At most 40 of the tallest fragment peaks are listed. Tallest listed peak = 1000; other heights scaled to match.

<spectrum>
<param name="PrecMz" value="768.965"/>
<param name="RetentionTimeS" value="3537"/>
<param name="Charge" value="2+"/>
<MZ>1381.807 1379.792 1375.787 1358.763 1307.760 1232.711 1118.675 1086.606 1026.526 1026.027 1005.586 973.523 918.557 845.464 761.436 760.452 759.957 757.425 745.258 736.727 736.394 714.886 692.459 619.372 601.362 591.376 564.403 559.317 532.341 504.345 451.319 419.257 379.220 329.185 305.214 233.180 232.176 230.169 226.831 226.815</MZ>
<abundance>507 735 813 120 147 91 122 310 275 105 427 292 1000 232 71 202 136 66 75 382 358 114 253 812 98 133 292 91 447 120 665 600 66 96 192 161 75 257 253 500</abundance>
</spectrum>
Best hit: (+304.21)-NLSPEQLK(+304.21) 99%
Formula: C56[13C]14H119N13[15N]4O20 | Calculated mass: 1535.9168 Da | Intensity explained: 54% | Cleavages seen: 6 of 7 | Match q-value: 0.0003 | Source protein: Riboflavin biosynthesis protein RibD (ribD, Q6MHJ9) | Organism: Bdellovibrio bacteriovorus | Neutral mass: 1535.915 Da | Order taken from the database: P4-E5
Assigned peaks: y1 = 451.32; y2 = 564.40; y3 = 692.46; y5 = 918.56; y6 = 1005.59; y7 = 1118.68; b1 = 419.26; b2 = 532.34; b3 = 619.37; b5 = 845.46; b6 = 973.52; b7 = 1086.61; b3-H2O = 601.36; a2 = 504.35; a3 = 591.38; prec-H2O++ = 759.96; prec-NH3++ = 760.45; tag ion = 305.21

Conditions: Organism(s): Bdellovibrio bacteriovorus HD100. The sample: strain: HD100 and K-12 MG1655; material: cell pellet; genotype: wild type; medium: Ca/HEPES buffer. Digested with trypsin. MS/MS acquired on Orbitrap Fusion Lumos.